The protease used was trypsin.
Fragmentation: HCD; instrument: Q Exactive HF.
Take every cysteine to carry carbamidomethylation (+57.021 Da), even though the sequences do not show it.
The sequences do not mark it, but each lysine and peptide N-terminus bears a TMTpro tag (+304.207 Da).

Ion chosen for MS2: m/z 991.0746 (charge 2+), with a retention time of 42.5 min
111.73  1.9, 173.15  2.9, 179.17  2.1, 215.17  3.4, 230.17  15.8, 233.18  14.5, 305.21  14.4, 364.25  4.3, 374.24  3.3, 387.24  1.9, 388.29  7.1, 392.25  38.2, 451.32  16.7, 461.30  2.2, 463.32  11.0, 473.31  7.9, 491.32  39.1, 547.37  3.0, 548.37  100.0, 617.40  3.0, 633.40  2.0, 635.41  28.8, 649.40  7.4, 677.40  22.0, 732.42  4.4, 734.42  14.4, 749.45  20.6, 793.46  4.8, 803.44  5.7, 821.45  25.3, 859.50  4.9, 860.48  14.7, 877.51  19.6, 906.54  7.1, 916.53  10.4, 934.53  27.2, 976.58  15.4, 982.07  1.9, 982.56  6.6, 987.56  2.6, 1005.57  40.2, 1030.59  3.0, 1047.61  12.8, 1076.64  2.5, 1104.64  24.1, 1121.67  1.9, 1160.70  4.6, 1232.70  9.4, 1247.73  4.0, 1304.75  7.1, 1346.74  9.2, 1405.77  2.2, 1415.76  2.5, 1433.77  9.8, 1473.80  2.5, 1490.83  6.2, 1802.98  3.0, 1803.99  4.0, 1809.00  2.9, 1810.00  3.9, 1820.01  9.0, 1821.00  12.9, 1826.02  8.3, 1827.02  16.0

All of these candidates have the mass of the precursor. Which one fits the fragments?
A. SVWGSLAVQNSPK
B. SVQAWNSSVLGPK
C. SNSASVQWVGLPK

Option: A; peptide: SVWGSLAVQNSPK. b and y ions matched: 22 for A, 6 for B and 4 for C.

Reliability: 99%
Fragment ions: 305.21 whole tag, 364.25 a_1, 392.25 b_1, 451.32 y_1, 463.32 a_2, 473.31 b_2-H2O, 491.32 b_2, 548.37 y_2, 617.40 y_3-H2O, 635.41 y_3, 649.40 a_3, 677.40 b_3, 732.42 y_4-NH3, 734.42 b_4, 749.45 y_4, 793.46 a_5, 803.44 b_5-H2O, 821.45 b_5, 859.50 y_5-H2O, 860.48 y_5-NH3, 877.51 y_5, 906.54 a_6, 916.53 b_6-H2O, 934.53 b_6, 976.58 y_6, 982.07 p-H2O²⁺, 982.56 p-NH3²⁺, 987.56 b_7-H2O, 1005.57 b_7, 1030.59 y_7-NH3, 1047.61 y_7, 1076.64 a_8, 1104.64 b_8, 1160.70 y_8, 1232.70 b_9, 1247.73 y_9, 1304.75 y_10, 1346.74 b_10, 1405.77 a_11, 1415.76 b_11-H2O, 1433.77 b_11, 1473.80 y_11-NH3, 1490.83 y_11